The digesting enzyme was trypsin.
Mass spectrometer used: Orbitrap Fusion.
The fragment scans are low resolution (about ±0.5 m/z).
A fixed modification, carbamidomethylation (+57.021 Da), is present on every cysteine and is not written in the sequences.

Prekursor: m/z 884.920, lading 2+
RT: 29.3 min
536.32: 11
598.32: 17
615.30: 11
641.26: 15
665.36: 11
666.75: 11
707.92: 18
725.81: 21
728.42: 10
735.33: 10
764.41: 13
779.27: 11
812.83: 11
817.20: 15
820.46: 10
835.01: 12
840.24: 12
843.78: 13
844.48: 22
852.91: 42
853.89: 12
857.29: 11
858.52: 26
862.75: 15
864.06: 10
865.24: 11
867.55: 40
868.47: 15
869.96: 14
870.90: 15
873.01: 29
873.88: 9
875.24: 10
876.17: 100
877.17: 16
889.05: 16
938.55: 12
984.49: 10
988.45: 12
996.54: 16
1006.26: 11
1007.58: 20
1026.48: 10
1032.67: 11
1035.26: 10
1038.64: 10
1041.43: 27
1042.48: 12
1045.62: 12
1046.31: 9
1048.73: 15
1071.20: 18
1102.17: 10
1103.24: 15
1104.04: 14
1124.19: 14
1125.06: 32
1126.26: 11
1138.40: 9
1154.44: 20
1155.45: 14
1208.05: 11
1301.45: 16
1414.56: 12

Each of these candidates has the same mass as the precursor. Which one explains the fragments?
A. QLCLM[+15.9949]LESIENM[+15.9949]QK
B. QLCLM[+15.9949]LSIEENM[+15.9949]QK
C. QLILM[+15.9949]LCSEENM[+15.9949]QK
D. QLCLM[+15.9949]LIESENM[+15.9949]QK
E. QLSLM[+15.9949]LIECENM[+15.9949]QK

Candidate C: QLILM[+15.9949]LCSEENM[+15.9949]QK. Matched b and y ions stand at 5 for A, 5 for B, 11 for C, 4 for D and 4 for E.

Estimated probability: 99%
Annotated peaks: 536.32 y4, 665.36 y5, 1041.43 y8, 1154.44 y9, 1301.45 y10, 1414.56 y11, 707.92 y11^2+, 764.41 y12^2+, 615.30 b5, 728.42 b6, 598.32 b5-NH3, 876.17 precursor-H2O^2+, 1042.48 y8 M+1, 1155.45 y9 M+1